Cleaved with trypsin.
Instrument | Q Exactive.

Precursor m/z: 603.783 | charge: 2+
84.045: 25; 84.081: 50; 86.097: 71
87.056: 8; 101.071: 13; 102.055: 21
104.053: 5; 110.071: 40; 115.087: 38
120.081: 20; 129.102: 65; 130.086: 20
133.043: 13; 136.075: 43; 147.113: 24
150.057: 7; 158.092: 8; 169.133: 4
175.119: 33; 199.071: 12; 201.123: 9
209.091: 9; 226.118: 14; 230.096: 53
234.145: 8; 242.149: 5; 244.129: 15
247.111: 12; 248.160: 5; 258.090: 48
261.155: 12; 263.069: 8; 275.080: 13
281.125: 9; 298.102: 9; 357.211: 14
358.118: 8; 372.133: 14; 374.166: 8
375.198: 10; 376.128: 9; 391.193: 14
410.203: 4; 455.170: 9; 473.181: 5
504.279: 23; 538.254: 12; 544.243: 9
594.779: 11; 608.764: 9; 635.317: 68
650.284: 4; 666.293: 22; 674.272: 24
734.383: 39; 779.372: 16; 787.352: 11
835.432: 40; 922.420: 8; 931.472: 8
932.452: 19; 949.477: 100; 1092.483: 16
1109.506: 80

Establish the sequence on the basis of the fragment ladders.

Precursor record: m/z 603.783 | charge 2+ | neutral mass 1205.551 Da.

The y-ion series, read from the C-terminus, with a start of 19.018 (water plus a proton):
y1 175.119: +156.101 = R
y3 391.193: +216.074 = a mass that would fit D + T, or E + S
y4 504.279: +113.086 = L/I
y5 635.317: +131.038 = M
y6 734.383: +99.066 = V
y7 835.432: +101.049 = T
y8 949.477: +114.045 = N
y9 1109.506: +160.029 = C(+57.02)
Intact peptide (MH+) less the final y ion: 97.05 = P

Beginning at a proton (1.007), read the b ions from the N-terminus:
b2 258.090: +257.083 = a mass that would fit C(+57.02) + P, or E + Q
b3 372.133: +114.043 = N
b4 473.181: +101.048 = T

So far the sequence reads PC[Carbamidomethyl]NTVML{216.074}R, with masses in place of the unread parts. L = Leu or Ile.

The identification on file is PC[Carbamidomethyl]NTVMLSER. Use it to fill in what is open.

216.074 = SE (calculated 216.075)
The peptide's calculated mass is 1205.553 Da.

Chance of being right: 0.99
Interpreted peaks: 84.045: imm(E-H2O) | 86.097: imm(L/I) | 87.056: imm(N) | 102.055: imm(E) | 104.053: imm(M) | 133.043: imm(C(cam)) | 158.092: y1-NH3 | 175.119: y1 | 201.123: internal TV | 230.096: a2 | 258.090: b2 | 275.080: internal C[Carbamidomethyl]N | 358.118: internal C[Carbamidomethyl]NT-H2O | 372.133: b3 | 374.166: y3-NH3 | 376.128: internal C[Carbamidomethyl]NT | 391.193: y3 | 455.170: b4-H2O | 473.181: b4 | 504.279: y4 | 594.779: precursor-H2O++ | 635.317: y5 | 734.383: y6 | 835.432: y7 | 931.472: y8-H2O | 932.452: y8-NH3 | 949.477: y8 | 1092.483: y9-NH3 | 1109.506: y9